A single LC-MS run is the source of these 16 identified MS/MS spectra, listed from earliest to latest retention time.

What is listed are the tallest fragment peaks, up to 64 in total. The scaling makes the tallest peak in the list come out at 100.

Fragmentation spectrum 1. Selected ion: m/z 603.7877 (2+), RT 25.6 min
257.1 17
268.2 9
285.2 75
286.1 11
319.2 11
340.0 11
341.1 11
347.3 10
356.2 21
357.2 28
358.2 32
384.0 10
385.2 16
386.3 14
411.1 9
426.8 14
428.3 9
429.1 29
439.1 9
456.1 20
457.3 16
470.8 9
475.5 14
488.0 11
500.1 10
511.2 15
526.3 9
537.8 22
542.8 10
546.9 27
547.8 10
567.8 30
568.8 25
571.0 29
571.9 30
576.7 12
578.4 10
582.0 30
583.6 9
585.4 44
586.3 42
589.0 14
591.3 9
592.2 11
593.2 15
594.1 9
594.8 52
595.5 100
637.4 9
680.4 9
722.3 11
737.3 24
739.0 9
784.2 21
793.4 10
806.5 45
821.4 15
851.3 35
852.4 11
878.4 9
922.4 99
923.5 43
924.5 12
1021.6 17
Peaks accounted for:
268.2: b3-NH3
285.2: b3
347.3: y3
356.2: b4
546.9: y11^2
593.2: y5
594.8: precursor-H2O^2
680.4: y6
737.3: y7
851.3: y8
852.4: y8 isotope
922.4: y9
923.5: y9 isotope
Top hit: NAVANGSDMTAR, 99%
Bond coverage: 7 of 11
Precursor neutral mass: 1205.561 Da

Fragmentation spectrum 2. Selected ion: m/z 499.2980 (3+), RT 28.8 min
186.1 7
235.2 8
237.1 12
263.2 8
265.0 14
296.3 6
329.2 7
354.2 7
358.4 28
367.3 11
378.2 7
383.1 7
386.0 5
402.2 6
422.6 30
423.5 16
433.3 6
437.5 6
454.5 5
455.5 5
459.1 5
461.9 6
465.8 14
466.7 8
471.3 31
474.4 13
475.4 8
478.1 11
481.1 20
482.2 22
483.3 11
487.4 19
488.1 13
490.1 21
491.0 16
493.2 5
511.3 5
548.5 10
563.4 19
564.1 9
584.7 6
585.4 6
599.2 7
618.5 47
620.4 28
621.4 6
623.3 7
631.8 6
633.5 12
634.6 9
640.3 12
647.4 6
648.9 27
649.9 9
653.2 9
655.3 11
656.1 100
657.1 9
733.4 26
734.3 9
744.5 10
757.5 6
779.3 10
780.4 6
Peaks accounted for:
354.2: b4-NH3
422.6: y7^2
563.4: y10^2
620.4: y11^2
653.2: b7
656.1: y12^2
744.5: y6
Top hit: GKANPGQVNELLKK, 99%
Bond coverage: 5 of 13
Precursor neutral mass: 1494.872 Da

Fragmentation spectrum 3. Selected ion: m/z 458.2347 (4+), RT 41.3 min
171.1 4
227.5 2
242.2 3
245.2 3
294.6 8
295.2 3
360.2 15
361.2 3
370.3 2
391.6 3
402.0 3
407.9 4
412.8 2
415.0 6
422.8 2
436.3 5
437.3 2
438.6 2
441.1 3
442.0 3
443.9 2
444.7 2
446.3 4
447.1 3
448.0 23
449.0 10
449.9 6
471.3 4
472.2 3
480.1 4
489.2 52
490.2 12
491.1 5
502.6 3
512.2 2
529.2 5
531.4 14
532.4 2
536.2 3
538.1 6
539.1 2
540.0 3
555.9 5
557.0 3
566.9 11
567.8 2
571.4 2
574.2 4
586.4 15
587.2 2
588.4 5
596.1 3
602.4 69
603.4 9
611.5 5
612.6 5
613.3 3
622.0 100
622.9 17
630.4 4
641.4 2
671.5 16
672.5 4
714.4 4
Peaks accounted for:
360.2: y3
361.2: y3 isotope
489.2: y4
490.2: y4 isotope
586.4: b10^2
588.4: y5
622.0: b11^2
671.5: b12^2 or y12-H2O^2
714.4: b6
Top hit: SHVFGWKAEEAVENAR, 99%
Bond coverage: 5 of 15
Precursor neutral mass: 1828.910 Da

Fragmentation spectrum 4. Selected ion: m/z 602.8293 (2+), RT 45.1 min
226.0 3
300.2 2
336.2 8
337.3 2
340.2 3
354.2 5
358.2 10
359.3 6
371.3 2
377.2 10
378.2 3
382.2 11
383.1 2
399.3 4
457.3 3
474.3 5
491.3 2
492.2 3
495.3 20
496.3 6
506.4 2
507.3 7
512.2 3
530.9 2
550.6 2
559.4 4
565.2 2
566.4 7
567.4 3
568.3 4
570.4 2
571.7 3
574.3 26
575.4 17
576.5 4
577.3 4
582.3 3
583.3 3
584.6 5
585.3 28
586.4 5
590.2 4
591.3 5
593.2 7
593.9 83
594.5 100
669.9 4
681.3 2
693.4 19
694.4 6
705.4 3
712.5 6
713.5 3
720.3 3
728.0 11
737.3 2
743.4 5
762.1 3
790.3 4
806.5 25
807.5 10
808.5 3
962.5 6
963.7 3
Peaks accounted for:
226.0: b2-NH3
300.2: b3
358.2: y4-H2O
371.3: a4
382.2: b4-NH3
383.1: b4-NH3 isotope
399.3: b4
495.3: b5-NH3
496.3: b5-NH3 isotope
507.3: y5
512.2: b5
577.3: y6-NH3
593.9: precursor-H2O^2
681.3: b7-NH3
693.4: y7
694.4: y7 isotope
806.5: y8
807.5: y8 isotope
962.5: y10
963.7: y10 isotope
Top hit: QNGVLVSMATGK, 99%
Bond coverage: 5 of 11
Precursor neutral mass: 1203.644 Da

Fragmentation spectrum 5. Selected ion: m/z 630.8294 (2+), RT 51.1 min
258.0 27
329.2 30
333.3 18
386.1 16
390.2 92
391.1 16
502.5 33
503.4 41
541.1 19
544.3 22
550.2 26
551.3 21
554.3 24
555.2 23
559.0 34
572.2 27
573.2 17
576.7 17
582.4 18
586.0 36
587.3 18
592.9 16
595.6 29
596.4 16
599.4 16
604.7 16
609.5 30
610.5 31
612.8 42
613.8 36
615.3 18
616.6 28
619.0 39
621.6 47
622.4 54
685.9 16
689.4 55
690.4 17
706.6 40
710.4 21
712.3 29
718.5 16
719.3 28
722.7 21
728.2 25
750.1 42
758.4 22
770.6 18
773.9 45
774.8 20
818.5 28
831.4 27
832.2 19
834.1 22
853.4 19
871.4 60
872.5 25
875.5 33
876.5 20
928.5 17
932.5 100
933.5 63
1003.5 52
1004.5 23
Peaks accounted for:
329.2: b4
333.3: y3
386.1: b5
390.2: y4
391.1: y4 isotope
502.5: y10^2
503.4: y5
554.3: b7-H2O
559.0: y11^2
587.3: y12^2
621.6: precursor-H2O^2
689.4: y6
690.4: y6 isotope
758.4: b8
818.5: y7
853.4: b9-H2O
871.4: b9
872.5: b9 isotope
875.5: y8
876.5: y8 isotope
928.5: b10
932.5: y9
933.5: y9 isotope
1003.5: y10
1004.5: y10 isotope
Top hit: SGLAGGEWIGSAR, 99%
Bond coverage: 10 of 12
Precursor neutral mass: 1259.644 Da

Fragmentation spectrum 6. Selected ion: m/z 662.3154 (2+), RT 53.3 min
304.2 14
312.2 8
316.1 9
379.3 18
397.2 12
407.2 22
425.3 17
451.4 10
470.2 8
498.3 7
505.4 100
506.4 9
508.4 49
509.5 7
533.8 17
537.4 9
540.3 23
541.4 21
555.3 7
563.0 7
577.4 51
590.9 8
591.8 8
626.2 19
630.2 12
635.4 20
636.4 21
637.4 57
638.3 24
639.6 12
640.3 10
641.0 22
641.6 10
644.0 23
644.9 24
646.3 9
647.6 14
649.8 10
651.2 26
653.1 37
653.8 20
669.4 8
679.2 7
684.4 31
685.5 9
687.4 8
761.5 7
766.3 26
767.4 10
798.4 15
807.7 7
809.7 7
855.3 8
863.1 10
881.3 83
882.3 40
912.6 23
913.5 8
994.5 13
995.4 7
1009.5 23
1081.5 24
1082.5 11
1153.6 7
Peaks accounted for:
304.2: y2
312.2: b3-H2O
425.3: b4-H2O
451.4: y3
508.4: y4
509.5: y4 isotope
540.3: b5-H2O
637.4: y5
638.3: y5 isotope
653.1: precursor-H2O^2
669.4: b6-H2O
687.4: b6
766.3: y6
767.4: y6 isotope
798.4: b7-H2O
855.3: b8-H2O
881.3: y7
882.3: y7 isotope
994.5: y8
995.4: y8 isotope
Top hit: DLTIDEEGFER, 99%
Bond coverage: 7 of 10
Precursor neutral mass: 1322.616 Da

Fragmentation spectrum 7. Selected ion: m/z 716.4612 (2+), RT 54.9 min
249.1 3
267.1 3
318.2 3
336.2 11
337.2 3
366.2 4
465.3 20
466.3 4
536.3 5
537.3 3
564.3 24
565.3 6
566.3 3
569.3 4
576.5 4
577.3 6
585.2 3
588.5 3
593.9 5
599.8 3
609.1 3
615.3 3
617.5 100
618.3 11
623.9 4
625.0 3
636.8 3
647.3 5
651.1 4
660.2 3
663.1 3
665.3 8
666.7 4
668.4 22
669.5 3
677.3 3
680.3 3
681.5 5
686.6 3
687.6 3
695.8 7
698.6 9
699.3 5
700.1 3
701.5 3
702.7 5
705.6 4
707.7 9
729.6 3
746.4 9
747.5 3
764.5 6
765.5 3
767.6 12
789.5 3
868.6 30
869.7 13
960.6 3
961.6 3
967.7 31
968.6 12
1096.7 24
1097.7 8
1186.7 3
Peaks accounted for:
318.2: b3-H2O
336.2: b3
465.3: b4
466.3: b4 isotope
536.3: a5
564.3: b5
565.3: b5 isotope
617.5: y11^2
647.3: b6-H2O
665.3: b6
668.4: y6
669.5: y6 isotope
707.7: precursor-H2O^2
746.4: b7-H2O
747.5: b7-H2O isotope
764.5: b7
765.5: b7 isotope
767.6: y7
868.6: y8
869.7: y8 isotope
960.6: b9
967.7: y9
968.6: y9 isotope
1096.7: y10
1097.7: y10 isotope
1186.7: b11
Top hit: VVHEVTVPVLLVK, 99%
Bond coverage: 8 of 12
Precursor neutral mass: 1430.908 Da

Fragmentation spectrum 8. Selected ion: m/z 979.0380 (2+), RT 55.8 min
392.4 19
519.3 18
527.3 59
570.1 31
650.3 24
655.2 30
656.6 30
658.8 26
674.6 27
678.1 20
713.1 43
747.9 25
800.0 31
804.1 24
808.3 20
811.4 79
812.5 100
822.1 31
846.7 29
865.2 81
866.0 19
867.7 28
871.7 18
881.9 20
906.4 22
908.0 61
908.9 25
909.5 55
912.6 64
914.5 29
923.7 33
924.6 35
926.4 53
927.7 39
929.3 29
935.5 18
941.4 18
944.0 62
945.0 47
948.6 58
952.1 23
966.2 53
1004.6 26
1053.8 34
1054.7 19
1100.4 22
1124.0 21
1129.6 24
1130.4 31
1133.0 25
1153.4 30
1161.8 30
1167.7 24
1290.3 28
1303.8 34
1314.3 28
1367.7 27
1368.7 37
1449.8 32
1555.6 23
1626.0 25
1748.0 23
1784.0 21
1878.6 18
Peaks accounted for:
392.4: b3
527.3: y9^2
655.2: y5
811.4: y7
865.2: y15^2
906.4: y8-H2O
924.6: y8
1129.6: b10-NH3
1167.7: y10
1367.7: y12
Top hit: VEYVVSLDKLGVHDVER, 99%
Bond coverage: 8 of 16
Precursor neutral mass: 1956.061 Da

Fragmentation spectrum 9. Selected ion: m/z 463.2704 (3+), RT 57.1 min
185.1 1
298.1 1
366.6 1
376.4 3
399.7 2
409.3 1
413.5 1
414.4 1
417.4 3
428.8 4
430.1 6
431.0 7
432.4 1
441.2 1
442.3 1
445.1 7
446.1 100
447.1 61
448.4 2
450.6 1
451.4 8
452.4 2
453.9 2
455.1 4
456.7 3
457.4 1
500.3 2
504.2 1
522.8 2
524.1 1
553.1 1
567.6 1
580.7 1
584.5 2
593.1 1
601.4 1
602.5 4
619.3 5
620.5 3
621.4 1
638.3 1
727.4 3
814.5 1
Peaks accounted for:
417.4: y8^2
602.5: y12^2
619.3: y6
620.5: y6 isotope
Top hit: ALVLASTLDQATGK, 90%
Bond coverage: 3 of 13
Precursor neutral mass: 1386.789 Da

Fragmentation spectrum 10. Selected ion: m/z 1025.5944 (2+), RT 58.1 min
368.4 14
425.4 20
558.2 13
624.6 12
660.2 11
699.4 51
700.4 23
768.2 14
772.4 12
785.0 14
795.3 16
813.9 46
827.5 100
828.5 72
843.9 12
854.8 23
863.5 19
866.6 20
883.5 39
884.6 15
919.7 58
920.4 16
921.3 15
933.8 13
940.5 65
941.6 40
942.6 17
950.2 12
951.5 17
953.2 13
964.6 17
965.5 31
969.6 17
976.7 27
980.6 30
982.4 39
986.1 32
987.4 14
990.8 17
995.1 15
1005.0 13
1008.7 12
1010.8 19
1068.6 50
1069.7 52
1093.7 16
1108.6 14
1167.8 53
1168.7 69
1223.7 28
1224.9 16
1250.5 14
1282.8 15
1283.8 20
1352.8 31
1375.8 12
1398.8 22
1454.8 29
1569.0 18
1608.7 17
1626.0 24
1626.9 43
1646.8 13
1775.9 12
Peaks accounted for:
425.4: b4
699.4: y7
700.4: y7 isotope
785.0: y16^2
813.9: y17^2
827.5: y9
866.6: b9-NH3
883.5: b9
884.6: b9 isotope
919.7: y19^2
940.5: y10
941.6: y10 isotope
964.6: b10-H2O
965.5: b10-NH3
982.4: b10
1068.6: y11
1093.7: b11-NH3
1167.8: y12
1223.7: b12
1282.8: y13
1454.8: y15
1569.0: y16
1626.0: y17
1646.8: b17
1775.9: b18
Top hit: VLLVGNGDDVKIGAPVVEGAK, 99%
Bond coverage: 12 of 20
Precursor neutral mass: 2049.174 Da

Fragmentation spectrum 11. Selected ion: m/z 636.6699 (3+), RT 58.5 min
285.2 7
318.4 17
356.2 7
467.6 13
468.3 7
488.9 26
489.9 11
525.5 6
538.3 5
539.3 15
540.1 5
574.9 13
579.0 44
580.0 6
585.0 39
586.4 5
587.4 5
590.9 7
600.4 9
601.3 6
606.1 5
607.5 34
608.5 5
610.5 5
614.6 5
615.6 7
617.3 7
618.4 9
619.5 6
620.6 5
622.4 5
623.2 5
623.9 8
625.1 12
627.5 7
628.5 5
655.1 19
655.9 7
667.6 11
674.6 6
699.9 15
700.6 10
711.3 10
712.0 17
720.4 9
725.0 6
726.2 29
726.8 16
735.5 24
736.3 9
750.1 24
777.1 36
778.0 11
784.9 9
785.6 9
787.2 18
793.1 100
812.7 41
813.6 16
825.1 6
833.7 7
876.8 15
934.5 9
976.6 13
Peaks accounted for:
285.2: b3
318.4: y5^2
356.2: b4
538.3: y4
585.0: y15^3
600.4: b6
617.3: y5-H2O
618.4: y5-NH3
655.1: y11^2
711.3: y12^2
777.1: y13^2
812.7: y14^2
876.8: y15^2
Top hit: GVQAMLPKGDEFPYTVR, 99%
Bond coverage: 7 of 16
Precursor neutral mass: 1906.988 Da

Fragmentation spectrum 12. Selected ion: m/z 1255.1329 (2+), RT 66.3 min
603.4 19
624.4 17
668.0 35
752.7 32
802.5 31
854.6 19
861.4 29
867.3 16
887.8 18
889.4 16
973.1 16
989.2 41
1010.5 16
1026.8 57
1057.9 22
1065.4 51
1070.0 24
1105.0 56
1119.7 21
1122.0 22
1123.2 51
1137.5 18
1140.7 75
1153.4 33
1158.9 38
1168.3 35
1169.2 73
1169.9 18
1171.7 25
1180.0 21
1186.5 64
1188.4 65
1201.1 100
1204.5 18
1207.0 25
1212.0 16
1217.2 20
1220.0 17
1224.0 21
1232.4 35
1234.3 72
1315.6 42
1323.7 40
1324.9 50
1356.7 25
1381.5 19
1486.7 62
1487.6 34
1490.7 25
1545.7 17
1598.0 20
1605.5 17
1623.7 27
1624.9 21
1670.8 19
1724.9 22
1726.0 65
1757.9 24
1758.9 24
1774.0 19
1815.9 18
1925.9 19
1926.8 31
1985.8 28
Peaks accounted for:
752.7: y6
867.3: y7
1010.5: y18-H2O^2
1153.4: y10
1169.2: y21^2
1186.5: b11
1204.5: y22^2
1323.7: y12
1356.7: b13
1486.7: y13
1487.6: y13 isotope
1623.7: y14
1624.9: y14 isotope
1724.9: y15
1757.9: b17
1758.9: b17 isotope
1985.8: b19
Top hit: TAPSDLSITHYGLTNADLDTTFR, 99%
Bond coverage: 10 of 22
Precursor neutral mass: 2508.251 Da

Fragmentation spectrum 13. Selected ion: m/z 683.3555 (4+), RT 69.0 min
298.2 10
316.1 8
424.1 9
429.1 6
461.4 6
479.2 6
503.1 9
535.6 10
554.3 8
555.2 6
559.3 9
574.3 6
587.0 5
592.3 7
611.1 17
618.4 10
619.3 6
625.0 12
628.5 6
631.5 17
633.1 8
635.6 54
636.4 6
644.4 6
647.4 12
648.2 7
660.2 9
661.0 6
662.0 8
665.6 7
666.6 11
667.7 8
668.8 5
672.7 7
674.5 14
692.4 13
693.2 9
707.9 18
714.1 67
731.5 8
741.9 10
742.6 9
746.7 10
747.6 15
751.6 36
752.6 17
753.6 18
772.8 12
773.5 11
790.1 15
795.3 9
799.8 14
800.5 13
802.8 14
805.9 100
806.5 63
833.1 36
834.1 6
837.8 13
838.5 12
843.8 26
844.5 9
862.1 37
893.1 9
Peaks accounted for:
298.2: b3-H2O
316.1: b3
479.2: b4
574.3: b5-H2O
592.3: b5
618.4: y6
674.5: b11-H2O^2 or y12-H2O^2
714.1: y18^3
731.5: y7
751.6: y19^3
805.9: y14^2 or y20^3
844.5: y8
Top hit: DSIYIPFERDEEKYTLIDTAGVR, 99%
Bond coverage: 6 of 22
Precursor neutral mass: 2729.393 Da

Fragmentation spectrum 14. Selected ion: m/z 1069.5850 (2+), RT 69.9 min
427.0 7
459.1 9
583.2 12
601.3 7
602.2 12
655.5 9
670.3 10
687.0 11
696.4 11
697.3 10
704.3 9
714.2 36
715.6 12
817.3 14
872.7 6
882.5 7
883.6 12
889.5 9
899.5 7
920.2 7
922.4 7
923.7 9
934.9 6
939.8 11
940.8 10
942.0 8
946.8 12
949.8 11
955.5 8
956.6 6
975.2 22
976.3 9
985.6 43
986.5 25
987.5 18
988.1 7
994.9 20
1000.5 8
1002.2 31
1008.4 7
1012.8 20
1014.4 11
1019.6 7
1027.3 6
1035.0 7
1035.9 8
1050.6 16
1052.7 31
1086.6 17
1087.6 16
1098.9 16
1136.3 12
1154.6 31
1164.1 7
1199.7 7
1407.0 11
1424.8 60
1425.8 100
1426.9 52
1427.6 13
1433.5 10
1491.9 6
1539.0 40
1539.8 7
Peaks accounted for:
427.0: b4-H2O
583.2: b6-H2O
601.3: b6
696.4: b7-H2O
704.3: y6
714.2: b7
817.3: y7
882.5: b9
985.6: y9
986.5: y9 isotope
1052.7: b11
1086.6: y10
1199.7: y11
1424.8: y14
Top hit: LTDDGVLPAGLTPAIQVENSK, 90%
Bond coverage: 8 of 20
Precursor neutral mass: 2137.155 Da

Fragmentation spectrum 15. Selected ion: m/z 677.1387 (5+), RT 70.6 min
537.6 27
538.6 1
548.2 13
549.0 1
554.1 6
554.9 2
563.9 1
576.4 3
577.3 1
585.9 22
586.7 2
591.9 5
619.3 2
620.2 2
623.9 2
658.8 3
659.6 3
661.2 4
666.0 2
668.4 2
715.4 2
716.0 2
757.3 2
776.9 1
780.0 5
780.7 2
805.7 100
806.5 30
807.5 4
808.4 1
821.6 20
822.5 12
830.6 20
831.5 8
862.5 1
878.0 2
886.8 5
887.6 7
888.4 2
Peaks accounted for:
619.3: b5
805.7: y13^2
821.6: b14-H2O^2
830.6: b14^2
Top hit: DKFDIPLKDDELETLPFYRPDENSPEMK, 90%
Bond coverage: 3 of 27
Precursor neutral mass: 3380.657 Da

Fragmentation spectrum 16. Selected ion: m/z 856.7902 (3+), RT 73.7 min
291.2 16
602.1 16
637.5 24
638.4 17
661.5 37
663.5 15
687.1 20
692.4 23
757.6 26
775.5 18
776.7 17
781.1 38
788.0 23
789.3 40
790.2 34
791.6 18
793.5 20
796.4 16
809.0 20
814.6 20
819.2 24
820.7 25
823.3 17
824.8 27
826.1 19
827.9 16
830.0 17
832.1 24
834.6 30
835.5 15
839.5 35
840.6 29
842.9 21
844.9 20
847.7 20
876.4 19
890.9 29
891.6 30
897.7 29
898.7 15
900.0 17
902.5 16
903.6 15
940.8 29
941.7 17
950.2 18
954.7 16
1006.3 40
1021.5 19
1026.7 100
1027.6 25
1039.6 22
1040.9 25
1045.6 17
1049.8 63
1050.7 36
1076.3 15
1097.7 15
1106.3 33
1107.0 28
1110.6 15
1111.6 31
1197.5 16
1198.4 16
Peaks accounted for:
661.5: y5
789.3: y6
819.2: y14^2
847.7: y15^2
890.9: y16^2 or b17^2
902.5: y7
940.8: y17^2
954.7: b18^2
1006.3: y18^2
1021.5: y8-H2O
1039.6: y8
1049.8: y19^2
1106.3: y20^2
1110.6: y9
1197.5: b22^2
Top hit: NDKLSMVSGGLDQLAHIQPLFER, 99%
Bond coverage: 12 of 22
Precursor neutral mass: 2567.349 Da

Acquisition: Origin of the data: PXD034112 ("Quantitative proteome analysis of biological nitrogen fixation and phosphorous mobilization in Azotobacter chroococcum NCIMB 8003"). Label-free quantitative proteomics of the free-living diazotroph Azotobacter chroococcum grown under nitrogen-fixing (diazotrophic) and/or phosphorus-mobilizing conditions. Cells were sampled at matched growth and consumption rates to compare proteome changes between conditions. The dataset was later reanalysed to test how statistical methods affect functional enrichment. Recorded for this sample: organism: Azotobacter chroococcum; strain: NCIMB 8003; material: cells. Digestion of the proteins employed trypsin. Instrument used: Orbitrap Fusion. Fragmentation used: CID. Fragment tolerance: 0.5 m/z.